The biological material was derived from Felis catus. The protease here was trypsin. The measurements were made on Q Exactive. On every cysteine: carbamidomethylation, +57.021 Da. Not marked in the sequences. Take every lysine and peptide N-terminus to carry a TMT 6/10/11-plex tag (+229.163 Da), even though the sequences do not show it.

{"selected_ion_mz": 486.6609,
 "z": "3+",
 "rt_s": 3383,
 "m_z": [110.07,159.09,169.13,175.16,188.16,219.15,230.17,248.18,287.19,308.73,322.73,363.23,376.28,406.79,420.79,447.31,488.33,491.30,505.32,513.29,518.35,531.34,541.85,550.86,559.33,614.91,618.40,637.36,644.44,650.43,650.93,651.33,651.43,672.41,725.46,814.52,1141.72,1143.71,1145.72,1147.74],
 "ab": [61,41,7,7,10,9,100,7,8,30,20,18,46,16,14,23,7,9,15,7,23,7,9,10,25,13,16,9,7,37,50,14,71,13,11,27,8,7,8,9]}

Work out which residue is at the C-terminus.
Lysine, symbol K.

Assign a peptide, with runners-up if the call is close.
GKPVLEK
ID confidence: 0.98

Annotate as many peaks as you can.
- 230.17: tag ion
- 287.19: b1+
- 322.73: b2++
- 376.28: y1+
- 420.79: b4++
- 505.32: y2+
- 541.85: b6++
- 618.40: y3+
- 814.52: y5+

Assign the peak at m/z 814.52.
Identity of m/z 814.52: y5+ - the last 5 residues (PVLEK), charge 1+.